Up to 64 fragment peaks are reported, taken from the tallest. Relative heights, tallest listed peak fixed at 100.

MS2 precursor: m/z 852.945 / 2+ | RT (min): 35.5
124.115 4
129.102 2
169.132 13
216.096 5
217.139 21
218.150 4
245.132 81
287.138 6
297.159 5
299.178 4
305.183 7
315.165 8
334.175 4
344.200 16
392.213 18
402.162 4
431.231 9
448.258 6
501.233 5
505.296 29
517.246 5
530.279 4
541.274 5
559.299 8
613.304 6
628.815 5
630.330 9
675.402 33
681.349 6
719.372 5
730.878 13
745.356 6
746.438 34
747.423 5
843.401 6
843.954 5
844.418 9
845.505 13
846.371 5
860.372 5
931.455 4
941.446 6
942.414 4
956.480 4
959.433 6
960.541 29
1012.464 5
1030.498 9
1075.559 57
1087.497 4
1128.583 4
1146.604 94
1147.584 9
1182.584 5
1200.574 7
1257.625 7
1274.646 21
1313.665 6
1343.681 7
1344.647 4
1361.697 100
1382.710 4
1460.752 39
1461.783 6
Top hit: IMVSQADDVAGILSSAK
Reliability: near certain, 99%
Alternatives: n/a
Modifications: none
Molecular formula: C72H125N19O26S
Measured neutral mass: 1703.875 Da
Order not shown by the fragments: I1-M2, A16-K17
Fragment ions: y1-H2O at 129.10; internal SQ at 216.10; a2 at 217.14; y2 at 218.15; b2 at 245.13; y3 at 305.18; internal VSQ at 315.17; b3 at 344.20; y4 at 392.21; internal SQAD at 402.16; b4 at 431.23; y5 at 505.30; b5-H2O at 541.27; b5 at 559.30; b6-NH3 at 613.30; b6 at 630.33; y7 at 675.40; y14++ at 681.35; y15++ at 730.88; b7 at 745.36; y8 at 746.44; prec-H2O++ at 843.95; prec-NH3++ at 844.42; y9 at 845.51; b8 at 860.37; a9 at 931.46; b9-H2O at 941.45; b9-NH3 at 942.41; b9 at 959.43; y10 at 960.54; b10-H2O at 1012.46; b10 at 1030.50; y11 at 1075.56; b11 at 1087.50; y12-H2O at 1128.58; y12 at 1146.60; b12-H2O at 1182.58; b12 at 1200.57; y13-NH3 at 1257.63; y13 at 1274.65; b13 at 1313.67; y14-H2O at 1343.68; y14-NH3 at 1344.65; y14 at 1361.70; b14-H2O at 1382.71; y15 at 1460.75

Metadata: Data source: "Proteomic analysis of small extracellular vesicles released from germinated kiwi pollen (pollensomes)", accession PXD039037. Sample from Actinidia chinensis. The sample: material: extracellular vesicles from pollen; treatment: germinated pollen; medium: germination medium (10% sucrose, boric acid, calcium nitrate). Digestion: trypsin. The mass spectrometer was TripleTOF 6600.